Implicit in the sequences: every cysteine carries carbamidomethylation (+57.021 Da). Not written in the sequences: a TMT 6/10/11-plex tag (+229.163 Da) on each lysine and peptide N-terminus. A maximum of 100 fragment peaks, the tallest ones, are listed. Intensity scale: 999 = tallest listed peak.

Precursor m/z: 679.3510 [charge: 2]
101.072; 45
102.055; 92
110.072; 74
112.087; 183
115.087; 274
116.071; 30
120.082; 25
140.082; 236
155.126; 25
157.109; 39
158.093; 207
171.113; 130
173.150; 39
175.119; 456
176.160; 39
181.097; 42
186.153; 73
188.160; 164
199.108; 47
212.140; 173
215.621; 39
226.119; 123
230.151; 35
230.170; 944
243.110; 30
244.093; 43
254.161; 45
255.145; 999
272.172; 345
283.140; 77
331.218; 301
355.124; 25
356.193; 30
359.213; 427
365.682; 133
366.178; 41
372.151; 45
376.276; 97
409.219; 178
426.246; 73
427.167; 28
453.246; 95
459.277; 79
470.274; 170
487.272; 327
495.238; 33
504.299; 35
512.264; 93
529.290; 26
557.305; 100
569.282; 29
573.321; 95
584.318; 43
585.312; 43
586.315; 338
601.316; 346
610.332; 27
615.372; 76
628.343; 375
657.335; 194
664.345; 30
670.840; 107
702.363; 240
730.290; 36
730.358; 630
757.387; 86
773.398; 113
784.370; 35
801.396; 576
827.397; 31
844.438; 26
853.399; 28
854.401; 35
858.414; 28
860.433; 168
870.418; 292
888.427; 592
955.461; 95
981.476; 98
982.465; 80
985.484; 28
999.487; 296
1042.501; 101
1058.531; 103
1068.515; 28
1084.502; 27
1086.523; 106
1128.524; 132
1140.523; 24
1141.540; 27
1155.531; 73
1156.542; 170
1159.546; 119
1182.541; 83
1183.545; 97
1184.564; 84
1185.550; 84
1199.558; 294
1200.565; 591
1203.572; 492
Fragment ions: {"y1": 175.119, "y2": 272.172, "y4": 470.274, "y5": 557.305, "y6": 628.343, "y7": 757.387, "y9": 999.487, "b1": 359.213, "b2": 487.272, "b3": 601.316, "b4": 730.358, "b5": 801.396, "b6": 888.427, "b7": 985.484, "b8": 1086.523, "y1-H2O": 157.109, "y1-NH3": 158.093, "y2-H2O": 254.161, "y2-NH3": 255.145, "y3-NH3": 356.193, "y4-NH3": 453.246, "y6-H2O": 610.332, "y8-NH3": 854.401, "y9-H2O": 981.476, "y9-NH3": 982.465, "b5-NH3": 784.370, "b6-H2O": 870.418, "b8-H2O": 1068.515, "a1": 331.218, "a2": 459.277, "a3": 573.321, "a4": 702.363, "a5": 773.398, "a6": 860.433, "a8": 1058.531, "p-NH3^2": 670.840, "internal-PT-CO": 171.113, "internal-PT-H2O": 181.097, "internal-PT": 199.108, "internal-QN": 243.110, "internal-NE": 244.093, "internal-QNE": 372.151, "imm(Q)": 101.072, "imm(E)": 102.055, "imm(R-NH3)": 112.087, "intact tag": 230.170}
Peptide call: EQNEASPTPR (prob. 99%)
Monoisotopic mass: 1356.6836 Da
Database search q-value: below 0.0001
Protein match: Tubulointerstitial nephritis antigen-like (Tinagl1, Q99JR5)
Taxon: Mus musculus

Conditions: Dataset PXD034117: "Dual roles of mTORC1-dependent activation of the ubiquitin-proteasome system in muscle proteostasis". Sample origin: Mus musculus. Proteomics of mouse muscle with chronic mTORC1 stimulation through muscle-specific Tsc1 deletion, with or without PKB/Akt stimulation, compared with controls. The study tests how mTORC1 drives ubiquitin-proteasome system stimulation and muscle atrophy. Protease for the digest: trypsin. Mass spectrometer: Q Exactive HF.